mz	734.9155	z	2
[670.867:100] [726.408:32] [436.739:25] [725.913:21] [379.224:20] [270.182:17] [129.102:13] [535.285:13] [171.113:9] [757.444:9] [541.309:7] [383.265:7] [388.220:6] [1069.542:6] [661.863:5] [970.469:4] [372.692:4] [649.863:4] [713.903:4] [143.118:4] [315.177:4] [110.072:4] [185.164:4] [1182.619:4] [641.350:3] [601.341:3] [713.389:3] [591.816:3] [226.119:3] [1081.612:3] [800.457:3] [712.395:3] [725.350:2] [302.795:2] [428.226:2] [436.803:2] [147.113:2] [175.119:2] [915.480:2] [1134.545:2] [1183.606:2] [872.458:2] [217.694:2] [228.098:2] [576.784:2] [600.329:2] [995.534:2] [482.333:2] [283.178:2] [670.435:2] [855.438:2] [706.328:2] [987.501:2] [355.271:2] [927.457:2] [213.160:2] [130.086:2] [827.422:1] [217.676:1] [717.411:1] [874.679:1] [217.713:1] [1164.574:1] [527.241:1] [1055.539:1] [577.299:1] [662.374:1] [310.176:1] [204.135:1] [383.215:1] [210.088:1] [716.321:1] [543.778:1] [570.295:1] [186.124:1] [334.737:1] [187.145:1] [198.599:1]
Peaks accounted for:
147.11  y1 +K
204.14  y2 +G
388.22  y4 +PS
601.34  y6 +GR
757.44  y7 +R
379.22  y7^2
436.74  y8^2 +D
987.50  y9 +D
600.33  y11^2 +IV
649.86  y12^2 +V
171.11  b2 +AV
270.18  b3 +V
383.27  b4 +I
482.33  b5 +V
712.40  b7 +DD
1081.61  b10 +RGR
541.31  b10^2
661.86  b13^2 +PSG
129.10  y1-18
130.09  y1-17
186.12  y2-18
855.44  y8-17
428.23  y8-17^2
970.47  y9-17
1069.54  y10-17
1182.62  y11-17
591.82  y11-17^2
641.35  y12-17^2
143.12  a2
355.27  a4
725.91  parent-18^2
726.41  parent-17^2
185.16  VI-28 internal
213.16  VI internal
Shortlist:
  AVVIVDDRGRPSGK: 99%
Neutral mass: 1467.816 Da; Residues whose order the peaks leave open: A1-V2, G9-R10, P11-S12

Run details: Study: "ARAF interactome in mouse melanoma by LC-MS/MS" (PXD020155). The sample was sourced from Mus musculus. The sample: strain: NRAS-mutated mouse melanoma cells; material: cultured melanoma cells; medium: HAM F-12 with 10% fetal bovine serum; extract: anti-ARAF immunoprecipitation, on-bead tryptic digest. The peptides come from proteins digested with trypsin. Measured on Q Exactive HF-X (HCD).